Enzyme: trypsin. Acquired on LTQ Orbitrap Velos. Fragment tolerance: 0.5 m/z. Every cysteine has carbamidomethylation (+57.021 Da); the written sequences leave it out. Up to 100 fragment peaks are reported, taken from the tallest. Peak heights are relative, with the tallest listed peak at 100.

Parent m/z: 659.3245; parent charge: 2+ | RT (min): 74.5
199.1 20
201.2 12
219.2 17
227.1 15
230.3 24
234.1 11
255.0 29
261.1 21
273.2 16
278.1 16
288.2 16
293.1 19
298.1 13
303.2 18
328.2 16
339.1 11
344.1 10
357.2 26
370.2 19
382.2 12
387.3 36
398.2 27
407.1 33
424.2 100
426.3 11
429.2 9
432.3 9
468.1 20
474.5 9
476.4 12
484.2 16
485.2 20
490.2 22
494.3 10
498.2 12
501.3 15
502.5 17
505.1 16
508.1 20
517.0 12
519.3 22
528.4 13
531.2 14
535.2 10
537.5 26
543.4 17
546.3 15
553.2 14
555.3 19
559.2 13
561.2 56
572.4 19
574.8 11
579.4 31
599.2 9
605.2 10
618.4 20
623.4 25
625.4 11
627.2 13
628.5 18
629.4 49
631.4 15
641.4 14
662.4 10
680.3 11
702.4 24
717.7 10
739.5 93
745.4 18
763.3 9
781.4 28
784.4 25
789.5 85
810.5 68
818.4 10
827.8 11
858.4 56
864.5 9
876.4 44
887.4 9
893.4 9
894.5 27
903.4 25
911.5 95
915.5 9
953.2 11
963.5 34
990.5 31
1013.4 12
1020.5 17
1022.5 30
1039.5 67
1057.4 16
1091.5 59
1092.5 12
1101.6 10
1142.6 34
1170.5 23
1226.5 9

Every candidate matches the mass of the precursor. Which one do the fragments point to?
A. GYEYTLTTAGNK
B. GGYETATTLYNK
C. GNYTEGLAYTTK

Choice B, GGYETATTLYNK.

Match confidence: 0.99
Peak identities: 261.1: y2 or b3-17, 278.1: b3, 407.1: b4, 424.2: y3, 490.2: b5-18, 508.1: b5, 519.3: y4-18, 537.5: y4, 579.4: b6, 680.3: b7, 739.5: y6, 763.3: b8-18, 781.4: b8, 810.5: y7, 876.4: b9-18, 894.5: b9, 911.5: y8, 1057.4: b10